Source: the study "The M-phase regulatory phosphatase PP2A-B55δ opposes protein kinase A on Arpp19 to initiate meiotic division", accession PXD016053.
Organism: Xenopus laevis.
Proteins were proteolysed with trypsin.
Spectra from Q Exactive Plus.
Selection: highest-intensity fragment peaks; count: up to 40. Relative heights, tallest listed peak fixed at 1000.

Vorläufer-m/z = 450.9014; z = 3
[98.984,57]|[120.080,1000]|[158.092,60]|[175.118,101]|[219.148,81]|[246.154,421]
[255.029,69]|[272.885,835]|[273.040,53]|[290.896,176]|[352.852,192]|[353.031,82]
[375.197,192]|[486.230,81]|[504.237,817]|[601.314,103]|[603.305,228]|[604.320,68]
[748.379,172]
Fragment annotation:
y1: 175.118
y2: 246.154
y3: 375.197
y4: 504.237
y5: 603.305
b5: 601.314
b6: 748.379
y1-NH3: 158.092
y4-H2O: 486.230
Imm-F: 120.080
Putative peptide: KTIEEFVEEAR (confidence 99%)
PTMs: none
Molecular formula: C59H95N15O21
Calculated monoisotopic mass: 1349.6827 Da
Matched intensity: 66%
Backbone bonds with an ion: 6 of 10
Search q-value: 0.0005
Measured neutral mass: 1349.682 Da
Order not shown by the fragments: K1-E5